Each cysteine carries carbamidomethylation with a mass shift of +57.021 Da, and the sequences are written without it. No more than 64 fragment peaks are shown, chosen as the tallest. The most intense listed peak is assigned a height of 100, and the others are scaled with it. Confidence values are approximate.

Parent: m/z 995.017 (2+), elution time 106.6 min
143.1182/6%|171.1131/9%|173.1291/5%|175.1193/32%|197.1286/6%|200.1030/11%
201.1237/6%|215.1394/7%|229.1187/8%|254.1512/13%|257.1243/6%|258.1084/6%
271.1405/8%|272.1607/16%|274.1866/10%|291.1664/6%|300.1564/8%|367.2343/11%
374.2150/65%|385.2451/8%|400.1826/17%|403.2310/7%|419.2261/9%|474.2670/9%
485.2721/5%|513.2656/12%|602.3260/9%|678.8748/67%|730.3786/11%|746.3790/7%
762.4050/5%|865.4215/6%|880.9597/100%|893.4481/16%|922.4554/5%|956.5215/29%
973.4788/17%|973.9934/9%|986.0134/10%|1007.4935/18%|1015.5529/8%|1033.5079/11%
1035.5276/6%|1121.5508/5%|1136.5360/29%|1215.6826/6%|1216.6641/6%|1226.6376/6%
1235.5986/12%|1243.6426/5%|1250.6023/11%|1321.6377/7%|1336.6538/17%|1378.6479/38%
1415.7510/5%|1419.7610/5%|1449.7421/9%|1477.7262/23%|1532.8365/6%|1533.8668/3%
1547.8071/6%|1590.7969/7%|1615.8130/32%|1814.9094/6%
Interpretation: LDAFADLMRPLGLSDQAR
Estimated probability: 0.90
Runners-up: none close
Modifications: none | Formula: C86H141N25O27S | Calculated monoisotopic mass: 1988.0149 Da | Bonds covered: 8 of 17 | Protein match: Acetolactate synthase small subunit (Pden_2170, A1B418) | Position in protein: 159-176 | Organism: Paracoccus denitrificans | Order not fixed by the main ion series: L1-D2, F4-D6, M8-R9, P10-L11, G12-D15, Q16-A17
Marked peaks: 880.9597 y16++ | 678.8748 y12++ | 374.2150 y3 | 1615.8130 b15 | 175.1193 y1 | 956.5215 y9 | 272.1607 a3 | 1033.5079 b9 | 986.0134 parent-H2O++ | 171.1131 int(LG) | 229.1187 b2 | 300.1564 b3 | 746.3790 b7 | 1814.9094 b17 | 1226.6376 b11-NH3 | 201.1237 a2 | 143.1182 int(LG-CO) | 1243.6426 b11
Another precursor seems to contribute: AAGAEIVGAEDLMETIQSGK, 2+, precursor 995.49. Ions: 200.1030 b3 | 271.1405 b4 | 291.1664 y3 | 400.1826 b5 | 419.2261 y4 | 513.2656 b6 | 762.4050 y7 | 1121.5508 y10 | 1250.6023 y11 | 1321.6377 y12 | 1378.6479 y13 | 1477.7262 y14 | 1590.7969 y15

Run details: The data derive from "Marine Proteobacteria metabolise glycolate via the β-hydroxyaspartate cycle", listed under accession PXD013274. In terms of species, the sample is from Paracoccus denitrificans PD1222. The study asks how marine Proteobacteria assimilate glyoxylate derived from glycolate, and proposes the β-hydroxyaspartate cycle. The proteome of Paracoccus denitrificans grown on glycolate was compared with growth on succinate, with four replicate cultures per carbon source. Digestion enzyme: trypsin. Source instrument: Q Exactive.